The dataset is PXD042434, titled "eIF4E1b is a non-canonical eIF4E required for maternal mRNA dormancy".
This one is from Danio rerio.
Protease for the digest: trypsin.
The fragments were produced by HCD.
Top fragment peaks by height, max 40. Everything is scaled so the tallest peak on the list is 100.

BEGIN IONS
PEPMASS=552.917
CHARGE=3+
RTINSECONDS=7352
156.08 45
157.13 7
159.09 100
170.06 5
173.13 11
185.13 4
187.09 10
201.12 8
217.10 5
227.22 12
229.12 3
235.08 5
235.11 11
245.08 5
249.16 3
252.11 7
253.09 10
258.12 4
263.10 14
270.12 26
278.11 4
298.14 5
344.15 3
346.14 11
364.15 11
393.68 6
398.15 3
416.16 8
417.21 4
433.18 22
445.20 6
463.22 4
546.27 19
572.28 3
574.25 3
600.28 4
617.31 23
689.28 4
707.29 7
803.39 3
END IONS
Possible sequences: {"FDTVEDFWALYNH": "almost certain"}
Formula: C79H101N17O23
Calculated monoisotopic mass: 1655.7256 Da
Matched intensity: 87%
Backbone bonds with an ion: 10 of 12
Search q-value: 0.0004
Observed mass: 1655.729 Da
Cleavage: one end was not made by the enzyme
Marked peaks:
| m/z | ion |
|---|---|
| 156.08 | y1 |
| 270.12 | y2 |
| 433.18 | y3 |
| 217.10 | y3++ |
| 546.27 | y4 |
| 617.31 | y5 |
| 803.39 | y6 |
| 263.10 | b2 |
| 364.15 | b3 |
| 463.22 | b4 |
| 707.29 | b6 |
| 252.11 | y2-H2O |
| 253.09 | y2-NH3 |
| 416.16 | y3-NH3 |
| 600.28 | y5-NH3 |
| 393.68 | y6-NH3++ |
| 346.14 | b3-H2O |
| 574.25 | b5-H2O |
| 689.28 | b6-H2O |
| 235.11 | a2 |
| 157.13 | AL-CO internal |
| 173.13 | TV-CO internal |
| 185.13 | AL internal |
| 201.12 | TV internal |
| 229.12 | VE internal |
| 245.08 | ED internal |
| 258.12 | WA internal |
| 278.11 | YN internal |
| 344.15 | VED internal |
| 159.09 | immonium W |